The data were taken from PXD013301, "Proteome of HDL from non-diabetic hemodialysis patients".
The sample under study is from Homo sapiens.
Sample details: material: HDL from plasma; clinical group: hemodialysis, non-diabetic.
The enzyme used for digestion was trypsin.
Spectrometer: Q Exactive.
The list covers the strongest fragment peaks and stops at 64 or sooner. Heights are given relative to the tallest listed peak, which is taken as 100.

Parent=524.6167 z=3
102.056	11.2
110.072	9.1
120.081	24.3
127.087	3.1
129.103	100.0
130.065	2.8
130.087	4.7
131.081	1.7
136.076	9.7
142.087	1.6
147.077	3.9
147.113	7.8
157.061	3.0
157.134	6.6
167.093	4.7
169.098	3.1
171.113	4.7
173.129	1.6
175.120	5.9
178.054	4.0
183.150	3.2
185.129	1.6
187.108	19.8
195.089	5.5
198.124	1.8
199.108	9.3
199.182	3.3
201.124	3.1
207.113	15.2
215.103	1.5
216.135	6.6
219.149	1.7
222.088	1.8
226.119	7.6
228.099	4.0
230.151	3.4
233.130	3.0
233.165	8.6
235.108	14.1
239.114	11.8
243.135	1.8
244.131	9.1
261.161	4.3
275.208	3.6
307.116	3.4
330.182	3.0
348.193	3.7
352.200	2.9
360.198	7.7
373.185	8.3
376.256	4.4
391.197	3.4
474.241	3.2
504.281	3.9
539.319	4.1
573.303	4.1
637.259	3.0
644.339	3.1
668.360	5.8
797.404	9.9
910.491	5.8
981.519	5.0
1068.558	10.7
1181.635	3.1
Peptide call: (+57.02)-VSFLSALEEYTKK
Conf.: 0.70
Fragment ions: [(129.103, "a1"), (120.081, "imm F"), (207.113, "int. SF-CO"), (235.108, "int. SF"), (102.056, "imm E"), (1068.558, "y9"), (797.404, "y6"), (136.076, "imm Y"), (244.131, "b2"), (373.185, "b3-H2O"), (147.113, "y1"), (226.119, "b2-H2O"), (216.135, "a2"), (157.134, "int. AL-CO"), (910.491, "y7"), (668.360, "y5"), (981.519, "y8"), (130.087, "y1-NH3"), (376.256, "y3"), (261.161, "y4-H2O^2+"), (539.319, "y4"), (573.303, "b5-H2O"), (504.281, "b4"), (348.193, "int. SFL"), (275.208, "y2"), (391.197, "b3"), (230.151, "int. TK"), (1181.635, "y10"), (201.124, "int. LS"), (644.339, "b6-H2O"), (330.182, "int. SFL-H2O"), (243.135, "int. LE"), (185.129, "int. AL"), (173.129, "int. LS-CO")]